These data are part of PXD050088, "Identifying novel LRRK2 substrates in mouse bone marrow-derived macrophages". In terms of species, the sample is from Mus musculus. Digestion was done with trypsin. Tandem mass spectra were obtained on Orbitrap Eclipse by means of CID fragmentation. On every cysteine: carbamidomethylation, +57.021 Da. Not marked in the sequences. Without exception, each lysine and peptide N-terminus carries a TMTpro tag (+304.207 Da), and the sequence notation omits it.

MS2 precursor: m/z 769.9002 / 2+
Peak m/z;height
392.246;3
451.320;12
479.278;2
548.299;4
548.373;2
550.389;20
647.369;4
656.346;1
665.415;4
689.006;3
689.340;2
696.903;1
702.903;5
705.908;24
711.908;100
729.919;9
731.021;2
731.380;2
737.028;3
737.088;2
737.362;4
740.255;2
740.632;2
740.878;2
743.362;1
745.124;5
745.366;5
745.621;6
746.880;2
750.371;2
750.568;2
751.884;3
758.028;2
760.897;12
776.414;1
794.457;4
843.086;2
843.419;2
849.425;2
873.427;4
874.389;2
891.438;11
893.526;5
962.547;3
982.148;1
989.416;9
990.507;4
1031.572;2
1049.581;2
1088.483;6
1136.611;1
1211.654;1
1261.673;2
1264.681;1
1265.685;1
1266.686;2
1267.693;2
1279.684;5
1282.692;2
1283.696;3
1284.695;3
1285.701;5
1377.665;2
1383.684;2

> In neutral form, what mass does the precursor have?
That works out to 1537.786 Da: (m/z − 1.00728) × 2.

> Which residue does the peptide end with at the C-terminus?
K, lysine.

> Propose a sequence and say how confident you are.
SSS(ph)VEDVK (confidence 98%)

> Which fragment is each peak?
451.320 is y1 | 550.389 is y2 | 665.415 is y3 | 794.457 is y4 | 893.526 is y5 | 392.246 is b1 | 479.278 is b2 | 874.389 is b5 | 989.416 is b6 | 1088.483 is b7 | 962.547 is y6-H3PO4 | 1049.581 is y7-H3PO4 | 548.299 is b3-H3PO4 | 647.369 is b4-H3PO4 | 776.414 is b5-H3PO4 | 891.438 is b6-H3PO4 | 990.507 is b7-H3PO4 | 760.897 is prec-H2O++

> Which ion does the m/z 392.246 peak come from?
Peak m/z 392.246 -> b1: the first residue (S), charge 1+.

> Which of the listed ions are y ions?
y1, y2, y3, y4 and y5.

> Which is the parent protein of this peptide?
Ankyrin repeat domain 12 (Ankrd12, G5E893), residues 1269 to 1276.

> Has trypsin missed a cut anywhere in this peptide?
Missed sites: 0.